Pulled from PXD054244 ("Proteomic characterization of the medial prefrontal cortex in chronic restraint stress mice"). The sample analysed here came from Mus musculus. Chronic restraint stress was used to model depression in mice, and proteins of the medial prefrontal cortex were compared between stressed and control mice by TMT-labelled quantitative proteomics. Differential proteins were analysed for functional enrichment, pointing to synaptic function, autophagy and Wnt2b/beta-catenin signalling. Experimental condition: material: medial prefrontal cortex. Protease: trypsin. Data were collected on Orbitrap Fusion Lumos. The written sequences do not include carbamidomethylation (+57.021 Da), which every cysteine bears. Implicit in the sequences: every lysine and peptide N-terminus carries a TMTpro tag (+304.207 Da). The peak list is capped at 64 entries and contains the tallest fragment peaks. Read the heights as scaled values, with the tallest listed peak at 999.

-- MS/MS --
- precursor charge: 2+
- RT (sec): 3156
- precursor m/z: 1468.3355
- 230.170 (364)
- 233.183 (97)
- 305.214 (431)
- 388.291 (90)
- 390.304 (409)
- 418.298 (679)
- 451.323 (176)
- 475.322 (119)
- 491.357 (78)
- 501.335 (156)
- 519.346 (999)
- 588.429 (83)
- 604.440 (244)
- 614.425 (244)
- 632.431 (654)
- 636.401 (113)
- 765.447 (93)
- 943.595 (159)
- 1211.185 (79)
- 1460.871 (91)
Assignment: ITLPVDFVTADKFDENAK (highly likely)
Modified residues: only the fixed ones | Theoretical neutral mass: 2934.6524 Da | Precursor mass error: +1.4 ppm | Matched intensity: 83% | From protein: Phosphoglycerate kinase 1 (Pgk1, P09411) | Location: 280-297 | Species: Mus musculus | Precursor neutral mass: 2934.656 Da | Order taken from the database: P4-D6, F7-D14, N16-A17
What each peak is: 305.214 (tag ion) | 390.304 (a1) | 418.298 (b1) | 451.323 (y1) | 491.357 (a2) | 501.335 (b2-H2O) | 519.346 (b2) | 604.440 (a3) | 614.425 (b3-H2O) | 632.431 (b3) | 636.401 (y3) | 765.447 (y4) | 943.595 (b6)